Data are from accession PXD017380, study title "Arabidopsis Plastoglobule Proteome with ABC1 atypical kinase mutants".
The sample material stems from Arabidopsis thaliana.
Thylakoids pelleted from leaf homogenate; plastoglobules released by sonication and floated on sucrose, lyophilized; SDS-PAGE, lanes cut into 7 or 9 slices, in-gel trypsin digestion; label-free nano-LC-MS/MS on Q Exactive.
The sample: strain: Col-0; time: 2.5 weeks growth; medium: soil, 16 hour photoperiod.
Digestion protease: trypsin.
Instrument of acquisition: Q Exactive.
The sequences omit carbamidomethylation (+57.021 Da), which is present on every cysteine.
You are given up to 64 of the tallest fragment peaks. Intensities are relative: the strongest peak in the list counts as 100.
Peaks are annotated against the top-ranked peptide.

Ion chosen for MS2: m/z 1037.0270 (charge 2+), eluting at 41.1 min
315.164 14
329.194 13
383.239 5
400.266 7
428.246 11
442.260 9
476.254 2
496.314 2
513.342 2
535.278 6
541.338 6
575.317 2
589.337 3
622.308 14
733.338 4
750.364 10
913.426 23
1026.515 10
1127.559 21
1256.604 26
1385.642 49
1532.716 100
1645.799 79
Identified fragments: 315.16 b4+, 428.25 b5+, 513.34 a6+, 535.28 y5+, 541.34 b6+, 622.31 y6+, 733.34 y7-NH3+, 750.36 y7+, 913.43 y8+, 1026.52 y9+, 1127.56 y10+, 1256.60 y11+, 1385.64 y12+, 1532.72 y13+, 1645.80 y14+
Candidate sequences:
- VSGAILFEETLYQSTTEGK [99%]
Monoisotopic mass: 2072.0314 Da
Precursor mass error: +3.9 ppm
Share of listed intensity explained: 90%
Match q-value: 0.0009
Measured neutral mass: 2072.039 Da
Order taken from the database: V1-A4, T15-K19